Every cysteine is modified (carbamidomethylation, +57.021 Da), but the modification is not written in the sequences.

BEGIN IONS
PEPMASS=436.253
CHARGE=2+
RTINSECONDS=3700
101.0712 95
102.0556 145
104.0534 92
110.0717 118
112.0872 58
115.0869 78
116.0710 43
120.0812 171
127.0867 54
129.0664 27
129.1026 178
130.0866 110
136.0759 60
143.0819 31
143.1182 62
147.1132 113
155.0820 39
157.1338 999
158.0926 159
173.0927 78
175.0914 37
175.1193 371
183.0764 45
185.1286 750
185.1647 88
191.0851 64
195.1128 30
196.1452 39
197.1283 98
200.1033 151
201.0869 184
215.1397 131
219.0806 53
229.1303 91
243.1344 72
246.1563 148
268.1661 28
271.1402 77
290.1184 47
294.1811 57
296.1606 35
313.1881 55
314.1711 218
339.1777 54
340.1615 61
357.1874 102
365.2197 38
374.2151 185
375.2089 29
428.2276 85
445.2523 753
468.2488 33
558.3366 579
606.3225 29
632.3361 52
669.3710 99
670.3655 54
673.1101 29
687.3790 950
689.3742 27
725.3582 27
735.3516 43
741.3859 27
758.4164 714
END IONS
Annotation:
- 175.1193: y1
- 246.1563: y2
- 374.2151: y3
- 445.2523: y4
- 558.3366: y5
- 687.3790: y6
- 758.4164: y7
- 185.1286: b2
- 314.1711: b3
- 158.0926: y1-NH3
- 229.1303: y2-NH3
- 357.1874: y3-NH3
- 428.2276: y4-NH3
- 669.3710: y6-H2O
- 741.3859: y7-NH3
- 296.1606: b3-H2O
- 157.1338: a2
- 173.0927: internal AE-CO
- 183.0764: internal AE-H2O
- 200.1033: internal AQ
- 201.0869: internal AE
- 215.1397: internal EL-CO
- 243.1344: internal EL
- 271.1402: internal AQA
- 313.1881: internal LAQ
- 101.0712: imm. Q
- 102.0556: imm. E
- 112.0872: imm. R-NH3
Best match: LAELAQAR (firm, 99%)
Mods: none
Molecular formula: C37H66N12O12
Matched intensity: 77%
Backbone bonds with an ion: 7 of 7
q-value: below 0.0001
Taxon: Bordetella bronchiseptica
Precursor neutral mass: 870.491 Da
Residues whose order the peaks leave open: none

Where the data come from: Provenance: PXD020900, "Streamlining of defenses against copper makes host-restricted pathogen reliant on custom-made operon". Sample: Bordetella bronchiseptica. Experimental condition: material: cells; medium: Stainer-Scholte medium. Enzyme: trypsin. MS/MS acquired on Q Exactive.